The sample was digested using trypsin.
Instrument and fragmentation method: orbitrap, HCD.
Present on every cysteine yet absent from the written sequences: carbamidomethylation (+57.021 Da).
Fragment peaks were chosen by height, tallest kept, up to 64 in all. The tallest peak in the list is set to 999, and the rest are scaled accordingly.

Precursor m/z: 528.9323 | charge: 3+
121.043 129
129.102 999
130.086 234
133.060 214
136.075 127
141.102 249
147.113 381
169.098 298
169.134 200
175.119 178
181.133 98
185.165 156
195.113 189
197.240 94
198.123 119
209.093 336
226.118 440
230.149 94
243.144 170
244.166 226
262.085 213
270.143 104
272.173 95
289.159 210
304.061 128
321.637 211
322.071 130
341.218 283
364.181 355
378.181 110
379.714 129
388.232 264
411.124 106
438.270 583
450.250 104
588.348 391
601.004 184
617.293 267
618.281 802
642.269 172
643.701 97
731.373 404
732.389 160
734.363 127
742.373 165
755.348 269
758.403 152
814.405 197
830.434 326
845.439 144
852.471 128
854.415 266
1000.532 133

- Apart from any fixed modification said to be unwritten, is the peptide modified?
  No reportable modification.

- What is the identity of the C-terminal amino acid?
  K (lysine).

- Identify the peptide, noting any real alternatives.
  TCVSHGIVLGNDGQK
Estimated confidence: very strong, 99%

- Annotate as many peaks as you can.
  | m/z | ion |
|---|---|
| 129.102 | y(1)-H2O |
| 130.086 | y(1)-NH3 |
| 147.113 | y(1) |
| 262.085 | b(2) |
| 321.637 | b(6)++ |
| 378.181 | b(7)++ |
| 618.281 | y(6) |
| 642.269 | b(6) |
| 731.373 | y(7) |
| 742.373 | y(14)++ |
| 755.348 | b(7) |
| 830.434 | y(8) |
| 854.415 | b(8) |
| 1000.532 | y(10) |

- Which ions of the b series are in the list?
  b2, b6, b7 and b8.

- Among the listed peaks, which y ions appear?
  y1, y6, y7, y8, y10 and y14.

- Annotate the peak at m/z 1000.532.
  m/z: 1000.532 | Ion: y(10) | Description: the last 10 residues (GIVLGNDGQK), charge 1+

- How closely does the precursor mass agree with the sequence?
  The theoretical value, m/z 528.9315, yields a relative error of +1.6 ppm.